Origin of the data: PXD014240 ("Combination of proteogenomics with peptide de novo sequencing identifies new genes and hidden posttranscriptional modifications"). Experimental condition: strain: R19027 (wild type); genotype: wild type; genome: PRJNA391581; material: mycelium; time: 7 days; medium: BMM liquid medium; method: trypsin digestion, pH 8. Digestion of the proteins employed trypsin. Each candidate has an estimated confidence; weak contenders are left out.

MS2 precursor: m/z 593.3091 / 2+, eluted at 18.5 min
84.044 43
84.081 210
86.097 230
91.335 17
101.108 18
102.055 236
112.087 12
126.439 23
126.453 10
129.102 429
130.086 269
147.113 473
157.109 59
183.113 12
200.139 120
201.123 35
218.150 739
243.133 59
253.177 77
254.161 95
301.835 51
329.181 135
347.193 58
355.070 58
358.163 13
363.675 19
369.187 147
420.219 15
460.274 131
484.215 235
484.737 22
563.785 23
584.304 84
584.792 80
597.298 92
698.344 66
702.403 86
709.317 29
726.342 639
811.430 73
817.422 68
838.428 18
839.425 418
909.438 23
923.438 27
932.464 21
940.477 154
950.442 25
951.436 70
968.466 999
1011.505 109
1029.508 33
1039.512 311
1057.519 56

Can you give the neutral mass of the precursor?
1184.604 Da, from (m/z − 1.00728) × 2.

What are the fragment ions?
b8+ at 968.466, y2+ at 218.150, b6+ at 726.342, y1+ at 147.113, y1-H2O+ at 129.102, b7+ at 839.425, b9+ at 1039.512, y1-NH3+ at 130.086, immonium E at 102.055, b4+ at 484.215, immonium L/I at 86.097, immonium K-NH3 at 84.081, a8+ at 940.477, b3+ at 369.187, y3-H2O+ at 329.181, y4+ at 460.274, y2-H2O+ at 200.139, y9-H2O+ at 1011.505, b2+ at 254.161, b5+ at 597.298, y6+ at 702.403, p-H2O++ at 584.304, p-NH3++ at 584.792, a7+ at 811.430, b8-NH3+ at 951.436, y7+ at 817.422, a6+ at 698.344, LE internal at 243.133, y3+ at 347.193, immonium E-H2O at 84.044, y2-NH3+ at 201.123, y9+ at 1029.508, b6-NH3+ at 709.317, b8++ at 484.737, y8+ at 932.464, b6++ at 363.675, immonium K at 101.108, b7++ at 420.219, DLE internal at 358.163, immonium R-NH3 at 112.087

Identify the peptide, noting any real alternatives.
RPDDLELEAK (99%)